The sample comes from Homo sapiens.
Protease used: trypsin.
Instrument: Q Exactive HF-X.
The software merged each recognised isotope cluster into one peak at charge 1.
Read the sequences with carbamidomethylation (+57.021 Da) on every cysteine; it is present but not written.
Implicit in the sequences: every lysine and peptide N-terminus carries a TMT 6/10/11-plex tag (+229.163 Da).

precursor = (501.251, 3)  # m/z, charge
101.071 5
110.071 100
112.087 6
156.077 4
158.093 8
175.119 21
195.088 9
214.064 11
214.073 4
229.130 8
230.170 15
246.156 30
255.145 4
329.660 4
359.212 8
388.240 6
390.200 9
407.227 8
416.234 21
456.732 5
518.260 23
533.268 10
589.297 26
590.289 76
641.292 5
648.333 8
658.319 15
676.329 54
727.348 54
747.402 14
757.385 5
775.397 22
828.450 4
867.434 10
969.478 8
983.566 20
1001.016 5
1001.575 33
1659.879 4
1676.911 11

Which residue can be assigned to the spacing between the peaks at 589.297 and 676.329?
A residue mass of 87.032, that of serine (S), matches the observed gap of 87.032.

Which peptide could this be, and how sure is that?
CQASVHGASEAR (prob. 0.99)

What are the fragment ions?
110.071 [imm H], 590.289 [y6], 676.329 [b4], 727.348 [y7], 246.156 [y2], 589.297 [b3], 518.260 [b2], 775.397 [b5], 175.119 [y1], 230.170 [intact tag], 658.319 [b4-H2O], 747.402 [a5], 533.268 [y5], 195.088 [internal HG], 390.200 [b1], 158.093 [y1-NH3], 969.478 [b7], 229.130 [y2-NH3], 648.333 [a4], 112.087 [imm R-NH3], 101.071 [imm Q], 757.385 [b5-H2O], 456.732 [b6^2+]